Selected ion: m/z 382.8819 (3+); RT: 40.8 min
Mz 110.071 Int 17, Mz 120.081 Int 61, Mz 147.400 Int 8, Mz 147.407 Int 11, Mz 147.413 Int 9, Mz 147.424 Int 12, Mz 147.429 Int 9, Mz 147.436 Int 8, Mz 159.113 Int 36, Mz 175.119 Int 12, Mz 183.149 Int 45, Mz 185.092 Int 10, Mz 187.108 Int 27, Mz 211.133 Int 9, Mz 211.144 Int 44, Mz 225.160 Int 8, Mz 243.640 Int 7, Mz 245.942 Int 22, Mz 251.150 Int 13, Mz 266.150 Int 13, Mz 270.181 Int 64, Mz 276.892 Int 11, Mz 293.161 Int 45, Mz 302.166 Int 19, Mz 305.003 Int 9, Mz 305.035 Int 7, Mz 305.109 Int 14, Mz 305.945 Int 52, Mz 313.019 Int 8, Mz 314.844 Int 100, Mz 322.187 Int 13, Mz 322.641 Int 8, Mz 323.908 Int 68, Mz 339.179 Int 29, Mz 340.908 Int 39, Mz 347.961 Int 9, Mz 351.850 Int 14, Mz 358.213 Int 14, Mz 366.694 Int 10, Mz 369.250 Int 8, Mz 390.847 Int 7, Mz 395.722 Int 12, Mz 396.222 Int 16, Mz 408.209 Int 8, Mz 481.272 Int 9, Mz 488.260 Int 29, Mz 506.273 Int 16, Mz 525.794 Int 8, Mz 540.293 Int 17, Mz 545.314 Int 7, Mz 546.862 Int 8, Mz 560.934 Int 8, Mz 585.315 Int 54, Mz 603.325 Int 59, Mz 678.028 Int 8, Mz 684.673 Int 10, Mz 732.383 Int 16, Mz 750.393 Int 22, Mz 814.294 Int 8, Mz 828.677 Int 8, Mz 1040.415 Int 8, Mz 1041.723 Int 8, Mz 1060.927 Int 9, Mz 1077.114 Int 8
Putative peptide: VSPIFPFSPR
Confidence: firm
Competing matches: n/a
PTMs: none | Bond coverage: 5 of 9 | Precursor neutral mass: 1145.624 Da | Residues whose order the peaks leave open: V1-S2, P3-I4, F7-P9
Fragment assignments: 175.12 y1 | 506.27 y4 | 603.33 y5 | 302.17 y5^2 | 750.39 y6 | 187.11 b2 | 488.26 y4-H2O | 585.32 y5-H2O | 293.16 y5-H2O^2 | 732.38 y6-H2O | 366.69 y6-H2O^2 | 266.15 b3-H2O | 159.11 a2 | 358.21 int(PIF) | 120.08 Imm-F

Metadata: Sample conditions: run type: standard. The fragmentation method was HCD. The peptides are synthetic standards.